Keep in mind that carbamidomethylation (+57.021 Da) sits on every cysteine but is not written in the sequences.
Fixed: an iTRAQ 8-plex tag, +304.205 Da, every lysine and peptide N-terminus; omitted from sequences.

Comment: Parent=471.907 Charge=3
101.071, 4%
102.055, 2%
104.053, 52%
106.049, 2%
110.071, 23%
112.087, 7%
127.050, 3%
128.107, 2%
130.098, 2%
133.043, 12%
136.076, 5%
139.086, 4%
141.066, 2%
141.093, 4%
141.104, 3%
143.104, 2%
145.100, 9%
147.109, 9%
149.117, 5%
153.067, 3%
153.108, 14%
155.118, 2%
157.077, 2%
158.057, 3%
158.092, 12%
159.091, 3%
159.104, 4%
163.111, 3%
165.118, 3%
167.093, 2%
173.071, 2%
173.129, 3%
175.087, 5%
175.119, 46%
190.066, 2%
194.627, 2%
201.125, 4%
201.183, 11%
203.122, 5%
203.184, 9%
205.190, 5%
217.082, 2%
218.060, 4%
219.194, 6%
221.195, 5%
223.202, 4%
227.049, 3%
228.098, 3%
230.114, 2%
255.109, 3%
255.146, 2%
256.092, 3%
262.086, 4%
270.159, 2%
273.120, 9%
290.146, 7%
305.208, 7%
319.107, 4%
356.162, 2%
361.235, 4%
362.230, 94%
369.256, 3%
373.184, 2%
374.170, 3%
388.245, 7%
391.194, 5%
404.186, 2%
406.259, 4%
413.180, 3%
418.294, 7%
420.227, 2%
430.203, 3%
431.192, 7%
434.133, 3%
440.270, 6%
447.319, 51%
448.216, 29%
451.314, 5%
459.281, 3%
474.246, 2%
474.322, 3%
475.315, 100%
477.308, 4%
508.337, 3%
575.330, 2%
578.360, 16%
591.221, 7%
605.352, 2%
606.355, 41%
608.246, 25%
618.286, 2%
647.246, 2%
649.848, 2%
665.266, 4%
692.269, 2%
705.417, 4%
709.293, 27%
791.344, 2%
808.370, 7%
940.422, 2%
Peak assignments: 104.053 imm(M) | 112.087 imm(R-NH3) | 133.043 imm(C(cam)) | 158.092 y1-NH3 | 173.129 internal VT-CO | 175.119 y1 | 190.066 internal CG-CO | 201.125 internal VT | 217.082 internal TD | 218.060 internal CG | 262.086 internal TC | 273.120 y2-NH3 | 290.146 y2 | 319.107 internal TCG | 362.230 b1 | 373.184 y3-H2O | 374.170 y3-NH3 | 391.194 y3 | 430.203 y4-H2O | 431.192 y4-NH3 | 434.133 internal CGTD | 447.319 a2 | 448.216 y4 | 475.315 b2 | 578.360 a3 | 591.221 y5-NH3 | 606.355 b3 | 608.246 y5 | 692.269 y6-NH3 | 705.417 b4 | 709.293 y6 | 791.344 y7-NH3 | 808.370 y7
ID: GLMVTCGTDR
How sure: almost certain
Modified residues: only the fixed ones; Calculated mass: 1412.7059 Da; Intensity explained: 69%; Backbone bonds with an ion: 9 of 9; Residues the ladder does not order: none

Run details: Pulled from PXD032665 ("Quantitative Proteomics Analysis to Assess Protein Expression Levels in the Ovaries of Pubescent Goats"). Origin (species): Capra hircus. The sample: strain: Anhui white goat; material: ovary; itraq mix: prepubertal and pubertal ovaries. Protease used: trypsin. Recorded on Q Exactive HF.